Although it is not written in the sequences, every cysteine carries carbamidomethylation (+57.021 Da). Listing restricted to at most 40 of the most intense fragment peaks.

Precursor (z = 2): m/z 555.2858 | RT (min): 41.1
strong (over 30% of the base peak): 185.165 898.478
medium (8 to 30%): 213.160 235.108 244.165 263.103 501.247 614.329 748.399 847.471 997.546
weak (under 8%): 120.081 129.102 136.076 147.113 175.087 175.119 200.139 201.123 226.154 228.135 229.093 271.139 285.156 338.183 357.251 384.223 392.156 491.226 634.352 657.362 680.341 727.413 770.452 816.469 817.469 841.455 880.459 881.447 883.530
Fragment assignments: 147.113 is y1 +K | 244.165 is y2 +P | 357.251 is y3 +L | 634.352 is y5 +NY | 748.399 is y6 +N | 847.471 is y7 +V | 263.103 is b2 +DF | 129.102 is y1-H2O | 226.154 is y2-H2O | 235.108 is a2 | 392.156 is internal NNY | 491.226 is internal VNNY | 120.081 is imm F | 136.076 is imm Y
Proposed peptide: DFVNNYLPK
Probability: 99%
Formula: C52H76N12O15 | Monoisotopic mass: 1108.5553 Da | Backbone bonds with an ion: 6 of 8 | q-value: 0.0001 | Neutral mass: 1108.557 Da
Probable second peptide in the scan: IVGNLLYYR (2+, m/z 555.82): 175.119 is y1 | 213.160 is b2 | 338.183 is y2 | 384.223 is b4 | 501.247 is y3 | 614.329 is y4 | 727.413 is y5 | 841.455 is y6 | 898.478 is y7 | 997.546 is y8

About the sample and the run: Source species: Scophthalmus maximus. Turbot were injected intraperitoneally with PBS, live Edwardsiella piscicida EIB202, or inactivated EIB202 to test how immune stimulation changes the liver lipid droplet proteome. Liver lipid droplets were isolated 48 hours after injection and analysed by label-free quantitative proteomics. The proteins underwent trypsin digestion. MS2 spectra: HCD, acquired on Q Exactive HF.